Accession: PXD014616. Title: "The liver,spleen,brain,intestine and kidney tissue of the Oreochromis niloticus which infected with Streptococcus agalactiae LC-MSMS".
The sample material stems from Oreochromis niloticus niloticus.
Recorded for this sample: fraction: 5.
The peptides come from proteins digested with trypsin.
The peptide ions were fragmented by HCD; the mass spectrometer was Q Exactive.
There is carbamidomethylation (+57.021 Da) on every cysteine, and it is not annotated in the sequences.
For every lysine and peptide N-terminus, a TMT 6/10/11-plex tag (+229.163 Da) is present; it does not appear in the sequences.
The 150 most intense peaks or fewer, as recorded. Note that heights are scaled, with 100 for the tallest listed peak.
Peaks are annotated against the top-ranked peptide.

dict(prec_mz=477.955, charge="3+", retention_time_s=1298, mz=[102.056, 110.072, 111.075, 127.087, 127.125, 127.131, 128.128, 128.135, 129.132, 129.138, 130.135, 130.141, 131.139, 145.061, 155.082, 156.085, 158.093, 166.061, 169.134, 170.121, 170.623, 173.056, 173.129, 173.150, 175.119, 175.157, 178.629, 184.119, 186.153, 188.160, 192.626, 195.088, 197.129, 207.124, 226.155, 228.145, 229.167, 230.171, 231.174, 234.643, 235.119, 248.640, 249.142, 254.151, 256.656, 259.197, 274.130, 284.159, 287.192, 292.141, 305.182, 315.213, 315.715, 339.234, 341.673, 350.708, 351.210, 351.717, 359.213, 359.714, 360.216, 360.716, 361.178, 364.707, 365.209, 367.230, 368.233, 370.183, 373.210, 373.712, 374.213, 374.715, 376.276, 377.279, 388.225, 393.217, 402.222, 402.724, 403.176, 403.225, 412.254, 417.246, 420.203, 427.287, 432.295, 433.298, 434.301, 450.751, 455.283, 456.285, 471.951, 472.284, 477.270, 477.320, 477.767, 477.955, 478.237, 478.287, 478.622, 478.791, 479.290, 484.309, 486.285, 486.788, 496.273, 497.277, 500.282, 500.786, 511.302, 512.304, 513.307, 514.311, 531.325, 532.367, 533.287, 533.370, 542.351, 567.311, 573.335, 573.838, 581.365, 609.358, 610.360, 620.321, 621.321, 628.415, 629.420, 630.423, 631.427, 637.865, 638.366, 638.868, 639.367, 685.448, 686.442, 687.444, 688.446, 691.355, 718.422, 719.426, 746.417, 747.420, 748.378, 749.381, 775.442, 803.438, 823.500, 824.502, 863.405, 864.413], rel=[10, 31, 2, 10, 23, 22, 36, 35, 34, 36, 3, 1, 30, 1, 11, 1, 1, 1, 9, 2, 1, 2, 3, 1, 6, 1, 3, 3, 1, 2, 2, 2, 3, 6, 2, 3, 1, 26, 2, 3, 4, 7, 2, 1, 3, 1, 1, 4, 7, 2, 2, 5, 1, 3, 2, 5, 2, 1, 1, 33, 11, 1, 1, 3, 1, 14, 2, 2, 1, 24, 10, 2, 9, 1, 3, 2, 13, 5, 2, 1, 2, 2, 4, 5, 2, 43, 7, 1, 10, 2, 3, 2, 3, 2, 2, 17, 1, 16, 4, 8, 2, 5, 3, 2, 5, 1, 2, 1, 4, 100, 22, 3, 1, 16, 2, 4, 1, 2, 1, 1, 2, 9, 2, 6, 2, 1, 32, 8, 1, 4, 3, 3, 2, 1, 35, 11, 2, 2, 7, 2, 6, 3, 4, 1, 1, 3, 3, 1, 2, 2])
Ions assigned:
imm(H)	110.072
imm(H) iso1	111.075
GP-28 internal	127.087
reporter ion	127.125
reporter ion	127.131
reporter ion	128.128
reporter ion	128.135
reporter ion	129.132
reporter ion	129.138
reporter ion	130.135
reporter ion	130.141
reporter ion	131.139
GP internal	155.082
GP internal iso1	156.085
PV-28 internal	169.134
HG internal	195.088
PV internal	197.129
PH-28 internal	207.124
whole tag	230.171
whole tag iso1	231.174
PH internal	235.119
GPV internal	254.151
a1	259.197
b1	287.192
GPH internal	292.141
y4^2	315.213
y4^2 iso1	315.715
b6-18^2	364.707
b6-18^2 iso1	365.209
b6^2	373.712
b6^2 iso1	374.213
b6^2 iso2	374.715
y1	376.276
y1 iso1	377.279
b7-18^2	393.217
b7^2	402.222
b7^2 iso1	402.724
b7^2 iso2	403.225
y6^2	412.254
a3	427.287
y2	433.298
y2 iso1	434.301
b8^2	450.751
b3	455.283
b3 iso1	456.285
precursor-18^3	471.951
precursor-18^3 iso1	472.284
precursor^3	477.955
precursor^3 iso1	478.287
precursor^3 iso2	478.622
a4	484.309
b9^2	500.282
b9^2 iso1	500.786
b4	512.304
b4 iso1	513.307
b4 iso2	514.311
y3	532.367
y3 iso1	533.370
y10^2	573.335
y10^2 iso1	573.838
a5	581.365
b5	609.358
b5 iso1	610.360
y4	629.420
y4 iso1	630.423
y4 iso2	631.427
y5	686.442
y5 iso1	687.444
y5 iso2	688.446
a6	718.422
a6 iso1	719.426
b6	746.417
b6 iso1	747.420
a7	775.442
b7	803.438
y6	823.500
y6 iso1	824.502
Best match: GPAGPHGPVGK - confident
Modified residues: only the fixed ones | Molecular formula: C59[13C]8H108N16[15N]2O16 | Explained intensity: 77% | From protein: Collagen type I alpha 2 (COL1A2, G9M6I6) | Protein's organism: Oreochromis niloticus